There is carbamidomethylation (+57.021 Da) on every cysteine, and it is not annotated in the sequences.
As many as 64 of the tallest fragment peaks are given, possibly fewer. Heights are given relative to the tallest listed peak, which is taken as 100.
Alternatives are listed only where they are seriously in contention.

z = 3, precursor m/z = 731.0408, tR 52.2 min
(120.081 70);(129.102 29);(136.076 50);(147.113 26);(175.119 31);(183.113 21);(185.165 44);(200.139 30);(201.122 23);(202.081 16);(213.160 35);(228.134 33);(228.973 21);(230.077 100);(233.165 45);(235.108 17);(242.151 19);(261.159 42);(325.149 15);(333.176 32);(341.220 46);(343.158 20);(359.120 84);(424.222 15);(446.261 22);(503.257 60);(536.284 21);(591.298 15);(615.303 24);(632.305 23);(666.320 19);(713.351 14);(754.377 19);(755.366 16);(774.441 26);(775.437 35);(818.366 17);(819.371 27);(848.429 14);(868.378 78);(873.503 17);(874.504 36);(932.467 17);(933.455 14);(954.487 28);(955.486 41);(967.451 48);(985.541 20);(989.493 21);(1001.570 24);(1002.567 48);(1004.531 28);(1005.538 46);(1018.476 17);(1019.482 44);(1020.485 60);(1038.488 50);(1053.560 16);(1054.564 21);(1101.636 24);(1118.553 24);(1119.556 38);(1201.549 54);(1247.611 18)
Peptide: KPVVMAIGGFDSGGGAGVESDIK
Reliability: tentative
Measured neutral mass: 2190.101 Da
Peaks accounted for:
(120.081 70) [immonium F];(129.102 29) [y1-H2O];(136.076 50) [unassigned];(147.113 26) [y1];(175.119 31) [unassigned];(183.113 21) [unassigned];(185.165 44) [unassigned];(200.139 30) [unassigned];(201.122 23) [unassigned];(202.081 16) [unassigned];(213.160 35) [unassigned];(228.134 33) [unassigned];(228.973 21) [unassigned];(230.077 100) [unassigned];(233.165 45) [unassigned];(235.108 17) [unassigned];(242.151 19) [unassigned];(261.159 42) [unassigned];(325.149 15) [unassigned];(333.176 32) [unassigned];(341.220 46) [unassigned];(343.158 20) [unassigned];(359.120 84) [unassigned];(424.222 15) [unassigned];(446.261 22) [unassigned];(503.257 60) [unassigned];(536.284 21) [unassigned];(591.298 15) [y5];(615.303 24) [unassigned];(632.305 23) [unassigned];(666.320 19) [unassigned];(713.351 14) [unassigned];(754.377 19) [unassigned];(755.366 16) [unassigned];(774.441 26) [unassigned];(775.437 35) [unassigned];(818.366 17) [unassigned];(819.371 27) [unassigned];(848.429 14) [unassigned];(868.378 78) [unassigned];(873.503 17) [unassigned];(874.504 36) [unassigned];(932.467 17) [y10];(933.455 14) [unassigned];(954.487 28) [unassigned];(955.486 41) [unassigned];(967.451 48) [unassigned];(985.541 20) [unassigned];(989.493 21) [y11];(1001.570 24) [unassigned];(1002.567 48) [unassigned];(1004.531 28) [unassigned];(1005.538 46) [unassigned];(1018.476 17) [unassigned];(1019.482 44) [unassigned];(1020.485 60) [unassigned];(1038.488 50) [unassigned];(1053.560 16) [unassigned];(1054.564 21) [unassigned];(1101.636 24) [unassigned];(1118.553 24) [unassigned];(1119.556 38) [unassigned];(1201.549 54) [unassigned];(1247.611 18) [unassigned]

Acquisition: Sample details: organism: Metallosphaera javensis; material: whole cells; treatment: none (host monoculture). The sample was digested using trypsin. Instrument: Orbitrap Exploris 480; fragmentation: HCD.